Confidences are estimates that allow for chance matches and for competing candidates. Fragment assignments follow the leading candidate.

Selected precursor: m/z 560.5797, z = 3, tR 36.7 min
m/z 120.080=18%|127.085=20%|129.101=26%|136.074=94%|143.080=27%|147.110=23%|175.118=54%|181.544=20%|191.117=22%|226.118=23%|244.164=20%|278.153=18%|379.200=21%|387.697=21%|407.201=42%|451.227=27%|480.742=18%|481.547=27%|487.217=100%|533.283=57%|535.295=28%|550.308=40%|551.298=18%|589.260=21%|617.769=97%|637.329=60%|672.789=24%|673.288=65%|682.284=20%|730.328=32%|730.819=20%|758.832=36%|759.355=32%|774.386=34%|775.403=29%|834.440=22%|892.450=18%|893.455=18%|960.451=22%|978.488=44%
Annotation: y1 at 175.118; y3 at 451.227; y3^2 at 226.118; y4 at 550.308; y5 at 637.329; y6 at 774.386; y6^2 at 387.697; y8 at 960.451; y10^2 at 589.260; y11^2 at 617.769; y13^2 at 730.328; y13^3 at 487.217; y14^2 at 758.832; y12-18^2 at 672.789; y12-17^2 at 673.288; Imm-F at 120.080; Imm-Y at 136.074
Assignment: YGPQGGC[+57.0215]ADHSVFER (very strong, 99%)
Modified residues: carbamidomethylation on C7 | Formula: C71H102N22O24S | Mass error: +0.9 ppm | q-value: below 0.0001 | Protein: Disintegrin and metalloproteinase domain-containing protein 10 (ADAM10, O14672) | Residues: 167-181 | Organism: Homo sapiens | Order not shown by the fragments: P3-Q4, G6-C7, A8-D9, F13-E14

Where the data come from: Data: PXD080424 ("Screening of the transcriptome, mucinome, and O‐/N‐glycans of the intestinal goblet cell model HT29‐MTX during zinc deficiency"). Organism of origin: Homo sapiens. Proteins were digested with trypsin. Spectra were acquired by HCD fragmentation; the instrument was Orbitrap Eclipse.